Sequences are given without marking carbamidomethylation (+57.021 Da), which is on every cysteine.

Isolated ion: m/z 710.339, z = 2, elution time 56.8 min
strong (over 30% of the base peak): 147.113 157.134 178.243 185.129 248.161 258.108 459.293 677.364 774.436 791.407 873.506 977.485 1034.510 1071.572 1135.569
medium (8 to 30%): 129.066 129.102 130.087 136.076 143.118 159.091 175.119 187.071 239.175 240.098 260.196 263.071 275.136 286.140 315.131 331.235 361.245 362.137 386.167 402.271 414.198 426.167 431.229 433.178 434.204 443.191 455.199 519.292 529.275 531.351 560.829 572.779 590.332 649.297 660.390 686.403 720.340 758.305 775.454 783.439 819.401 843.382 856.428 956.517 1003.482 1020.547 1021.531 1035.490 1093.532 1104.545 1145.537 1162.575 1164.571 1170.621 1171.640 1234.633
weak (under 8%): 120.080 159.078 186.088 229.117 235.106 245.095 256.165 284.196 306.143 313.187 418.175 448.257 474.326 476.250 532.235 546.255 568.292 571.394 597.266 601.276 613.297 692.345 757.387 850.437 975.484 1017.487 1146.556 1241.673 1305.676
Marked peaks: b(2) (129.066), y(1)-H2O (129.102), y(1)-NH3 (130.087), y(1) (147.113), imm. W (159.091), b(3)-H2O (240.098), internal-AAL (256.165), b(3) (258.108), y(2) (260.196), internal-GAAL (313.187), internal-GEQ (315.131), y(3) (331.235), b(4) (386.167), y(4) (402.271), b(5) (443.191), y(5) (459.293), y(11)-H2O^2 (572.779), y(6) (590.332), y(7) (677.364), y(8) (791.407), y(9) (977.485), y(10)-NH3 (1017.487), y(10) (1034.510), y(11)-NH3 (1145.537), y(11) (1162.575)
Best candidate: AGEQGWNSMGAALK
Conf.: 0.99
Alternatives: nothing close
Modified residues: none; Monoisotopic mass: 1418.6612 Da; Matched intensity: 37%; Stretches of unproven order: A1-G2
Apparently also in the isolation window: IAVDM[Oxidation]VNEGLITK (2+), giving b(2) (185.129), y(2) (248.161), b(3) (284.196), y(3) (361.245), y(4) (474.326), y(5) (531.351), b(5) (546.255), y(6) (660.390), y(7) (774.436), y(8) (873.506), y(10) (1135.569), y(11) (1234.633), y(12) (1305.676)

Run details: The material is from Moorella thermoacetica ATCC 39073. Experimental condition: strain: ATCC 39073. Enzyme: trypsin. Setup: Orbitrap Fusion Lumos, HCD.